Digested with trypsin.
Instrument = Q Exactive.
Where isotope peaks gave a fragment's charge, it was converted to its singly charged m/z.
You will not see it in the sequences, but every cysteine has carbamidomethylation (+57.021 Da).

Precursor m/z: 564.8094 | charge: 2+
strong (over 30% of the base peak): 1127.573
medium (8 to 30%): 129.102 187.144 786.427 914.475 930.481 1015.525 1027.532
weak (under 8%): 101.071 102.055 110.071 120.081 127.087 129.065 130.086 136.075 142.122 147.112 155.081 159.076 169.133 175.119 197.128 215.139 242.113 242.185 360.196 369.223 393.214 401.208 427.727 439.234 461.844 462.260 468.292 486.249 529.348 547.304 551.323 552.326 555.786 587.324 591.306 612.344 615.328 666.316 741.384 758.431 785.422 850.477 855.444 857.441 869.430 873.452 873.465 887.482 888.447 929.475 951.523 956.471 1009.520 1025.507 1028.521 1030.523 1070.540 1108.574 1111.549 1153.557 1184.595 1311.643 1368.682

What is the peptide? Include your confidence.
ITGEIM(ox)HALK, probability 0.99

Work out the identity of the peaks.
ion	m/z
Imm-E	102.055
Imm-H	110.071
y1-H2O	129.102
y1-NH3	130.086
y1	147.112
a2	187.144
b2-H2O	197.128
b2	215.139
y2-H2O	242.185
b4	401.208
y4	468.292
y5	615.328
y8-CH4SO	850.477
y8	914.475
y9-CH4SO	951.523
y9	1015.525

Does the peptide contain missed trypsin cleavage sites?
None.

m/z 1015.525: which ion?
The peak at m/z 1015.525 is y9: the last 9 residues (TGEIMHALK), charge 1+.